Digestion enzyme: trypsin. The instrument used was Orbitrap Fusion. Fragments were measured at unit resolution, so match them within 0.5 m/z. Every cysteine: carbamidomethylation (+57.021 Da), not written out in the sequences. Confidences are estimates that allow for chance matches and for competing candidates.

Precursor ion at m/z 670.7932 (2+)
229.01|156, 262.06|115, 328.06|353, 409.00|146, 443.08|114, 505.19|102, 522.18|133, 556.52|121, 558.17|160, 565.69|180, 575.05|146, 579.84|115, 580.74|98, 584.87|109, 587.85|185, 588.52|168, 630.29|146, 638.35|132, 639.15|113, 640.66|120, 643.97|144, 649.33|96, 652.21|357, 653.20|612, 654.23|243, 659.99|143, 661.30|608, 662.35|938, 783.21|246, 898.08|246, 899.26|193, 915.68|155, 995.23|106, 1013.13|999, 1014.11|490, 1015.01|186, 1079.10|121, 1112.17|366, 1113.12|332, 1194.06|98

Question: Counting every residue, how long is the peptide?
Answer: 12 residues.

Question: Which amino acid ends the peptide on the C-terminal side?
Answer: It is lysine (K).

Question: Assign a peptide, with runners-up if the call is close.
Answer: {"NNVDDGGM[Oxidation]LFDK": "near certain, 99%"}

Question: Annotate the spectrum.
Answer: 229.01 is b_2 | 262.06 is y_2 | 328.06 is b_3 | 409.00 is y_3 | 443.08 is b_4 | 505.19 is y_4-NH3 | 522.18 is y_4 | 556.52 is y_10++ | 558.17 is b_5 | 652.21 is y_5-NH3 | 661.30 is precursor-H2O++ | 783.21 is y_7 | 898.08 is y_8 | 995.23 is y_9-H2O | 1013.13 is y_9 | 1014.11 is y_9 iso1 | 1079.10 is b_10 | 1112.17 is y_10 | 1194.06 is b_11

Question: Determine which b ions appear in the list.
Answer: b2, b3, b4, b5, b10 and b11.

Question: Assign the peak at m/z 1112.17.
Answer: m/z 1112.17 is y_10: the last 10 residues (VDDGGMLFDK), charge 1+.